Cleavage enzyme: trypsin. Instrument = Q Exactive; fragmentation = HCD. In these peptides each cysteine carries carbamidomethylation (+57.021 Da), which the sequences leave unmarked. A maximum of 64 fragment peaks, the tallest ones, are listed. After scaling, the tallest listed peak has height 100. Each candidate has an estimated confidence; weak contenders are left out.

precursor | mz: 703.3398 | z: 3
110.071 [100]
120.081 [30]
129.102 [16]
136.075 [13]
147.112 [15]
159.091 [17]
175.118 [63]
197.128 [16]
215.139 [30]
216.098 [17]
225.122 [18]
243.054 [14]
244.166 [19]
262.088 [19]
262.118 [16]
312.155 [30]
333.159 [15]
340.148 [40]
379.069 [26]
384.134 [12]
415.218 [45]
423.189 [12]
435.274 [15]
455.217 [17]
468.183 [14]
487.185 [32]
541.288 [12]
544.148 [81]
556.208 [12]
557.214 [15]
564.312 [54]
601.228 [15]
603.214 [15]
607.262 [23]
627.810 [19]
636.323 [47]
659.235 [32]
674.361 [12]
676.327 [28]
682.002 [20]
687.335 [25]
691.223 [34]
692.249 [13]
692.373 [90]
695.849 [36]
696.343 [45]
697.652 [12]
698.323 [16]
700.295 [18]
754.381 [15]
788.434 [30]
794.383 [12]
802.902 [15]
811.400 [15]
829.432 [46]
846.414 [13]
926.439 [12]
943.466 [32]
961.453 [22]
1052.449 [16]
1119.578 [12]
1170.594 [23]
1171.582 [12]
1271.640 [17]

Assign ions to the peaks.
{"175.118": "y1", "435.274": "y3", "564.312": "y4", "692.373": "y5", "829.432": "y6", "415.218": "y6(2+)", "943.466": "y7", "1170.594": "y9", "1271.640": "y10", "636.323": "y10(2+)", "754.381": "y12(2+)", "811.400": "y13(2+)", "340.148": "b3", "487.185": "b4", "601.228": "b5", "700.295": "b6", "1052.449": "b9", "674.361": "y5-H2O", "926.439": "y7-NH3", "627.810": "y10-NH3(2+)", "695.849": "y11-H2O(2+)", "696.343": "y11-NH3(2+)", "802.902": "y13-NH3(2+)", "423.189": "b4-CH4SO", "312.155": "a3", "682.002": "p-CH4SO(3+)", "697.652": "p-NH3(3+)", "216.098": "internal-TN", "110.071": "immonium H", "120.081": "immonium F"}

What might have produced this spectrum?
[Gln->pyro-Glu]-QDIM[Oxidation]NVHTNINHQEIFR
Match confidence: secure

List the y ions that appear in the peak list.
y1, y3, y4, y5, y6, y7, y9, y10, y12 and y13.

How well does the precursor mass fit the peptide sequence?
Theoretical m/z 703.3375; mass error +3.3 ppm.

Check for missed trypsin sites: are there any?
None.